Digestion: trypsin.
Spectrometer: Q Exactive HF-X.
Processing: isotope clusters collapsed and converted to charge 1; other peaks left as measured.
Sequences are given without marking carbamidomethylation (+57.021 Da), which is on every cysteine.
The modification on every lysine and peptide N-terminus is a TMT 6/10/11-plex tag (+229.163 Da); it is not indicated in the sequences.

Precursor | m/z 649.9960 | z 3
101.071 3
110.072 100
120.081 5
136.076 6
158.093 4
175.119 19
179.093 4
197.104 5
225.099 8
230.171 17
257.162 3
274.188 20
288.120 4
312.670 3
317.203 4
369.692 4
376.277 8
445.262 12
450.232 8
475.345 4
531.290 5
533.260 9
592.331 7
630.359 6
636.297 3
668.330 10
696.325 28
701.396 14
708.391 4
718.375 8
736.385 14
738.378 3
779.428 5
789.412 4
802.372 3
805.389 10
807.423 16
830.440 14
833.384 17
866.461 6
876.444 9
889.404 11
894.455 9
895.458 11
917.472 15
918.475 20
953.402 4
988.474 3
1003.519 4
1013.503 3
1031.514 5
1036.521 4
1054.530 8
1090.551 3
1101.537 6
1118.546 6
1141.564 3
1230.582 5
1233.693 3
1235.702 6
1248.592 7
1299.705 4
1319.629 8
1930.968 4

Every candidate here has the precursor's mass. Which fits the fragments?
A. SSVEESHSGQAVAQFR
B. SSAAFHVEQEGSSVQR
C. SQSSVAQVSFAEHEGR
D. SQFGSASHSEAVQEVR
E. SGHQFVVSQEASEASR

D, i.e. SQFGSASHSEAVQEVR. Count the b and y ions that match: 2 for A, 4 for B, 5 for C, 17 for D and 2 for E.

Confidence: very high
Peak identities: 101.071 (Imm-Q), 110.072 (Imm-H), 120.081 (Imm-F), 158.093 (y1-NH3+), 175.119 (y1+), 197.104 (int. SH-CO), 225.099 (int. SH), 230.171 (cleaved tag), 257.162 (y2-NH3+), 274.188 (y2+), 288.120 (int. SEA), 317.203 (b1+), 445.262 (b2+), 450.232 (y8-H2O++), 531.290 (y4+), 592.331 (b3+), 630.359 (y5+), 701.396 (y6+), 708.391 (a5+), 718.375 (b5-H2O+), 736.385 (b5+), 779.428 (a6+), 789.412 (b6-H2O+), 807.423 (b6+), 830.440 (y7+), 866.461 (a7+), 876.444 (b7-H2O+), 894.455 (b7+), 917.472 (y8+), 1003.519 (a8+), 1013.503 (b8-H2O+), 1031.514 (b8+), 1036.521 (y9-H2O+), 1054.530 (y9+), 1090.551 (a9+), 1118.546 (b9+), 1141.564 (y10+)